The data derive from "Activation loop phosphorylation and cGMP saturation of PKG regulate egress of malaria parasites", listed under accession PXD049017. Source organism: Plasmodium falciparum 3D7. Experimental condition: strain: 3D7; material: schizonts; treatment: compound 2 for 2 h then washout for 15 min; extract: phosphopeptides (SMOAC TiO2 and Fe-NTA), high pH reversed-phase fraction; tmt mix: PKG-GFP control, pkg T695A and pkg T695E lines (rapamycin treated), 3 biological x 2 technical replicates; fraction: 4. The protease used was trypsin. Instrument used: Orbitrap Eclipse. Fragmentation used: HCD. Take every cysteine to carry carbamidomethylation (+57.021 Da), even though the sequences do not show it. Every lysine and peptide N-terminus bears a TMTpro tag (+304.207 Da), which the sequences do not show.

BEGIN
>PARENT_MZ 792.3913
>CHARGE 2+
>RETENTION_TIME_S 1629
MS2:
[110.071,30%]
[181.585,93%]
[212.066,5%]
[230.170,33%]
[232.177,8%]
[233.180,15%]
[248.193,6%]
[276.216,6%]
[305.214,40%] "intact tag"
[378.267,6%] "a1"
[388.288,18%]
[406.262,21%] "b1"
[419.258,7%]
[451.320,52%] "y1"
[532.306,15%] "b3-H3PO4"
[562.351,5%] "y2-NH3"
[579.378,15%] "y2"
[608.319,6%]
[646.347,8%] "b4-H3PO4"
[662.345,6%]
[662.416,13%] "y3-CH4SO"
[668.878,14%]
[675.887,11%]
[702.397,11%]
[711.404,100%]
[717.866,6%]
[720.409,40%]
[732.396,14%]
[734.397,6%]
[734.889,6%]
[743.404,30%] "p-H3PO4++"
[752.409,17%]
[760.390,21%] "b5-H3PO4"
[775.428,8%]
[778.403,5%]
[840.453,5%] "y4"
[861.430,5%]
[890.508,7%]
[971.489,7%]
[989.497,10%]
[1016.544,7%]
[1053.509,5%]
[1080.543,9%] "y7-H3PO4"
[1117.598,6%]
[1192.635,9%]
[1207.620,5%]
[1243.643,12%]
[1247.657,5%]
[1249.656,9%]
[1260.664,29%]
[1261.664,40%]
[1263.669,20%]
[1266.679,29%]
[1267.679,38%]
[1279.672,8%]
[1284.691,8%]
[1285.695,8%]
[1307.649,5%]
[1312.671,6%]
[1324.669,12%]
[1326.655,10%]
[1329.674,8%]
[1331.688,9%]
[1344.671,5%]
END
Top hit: TGS(+79.97)NNM(+15.99)QK
Chance of being right: 99%
Modified residues: phosphorylation on S3 and oxidation on M6; Elemental formula: C49[13C]14H109N14[15N]4O24PS; Calculated mass: 1582.7672 Da; Precursor error: +0.6 ppm; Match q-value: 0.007; From protein: WD repeat-containing protein, putative (PF3D7_1228800, Q8I5D0); Position in protein: 1602-1609; Measured neutral mass: 1582.768 Da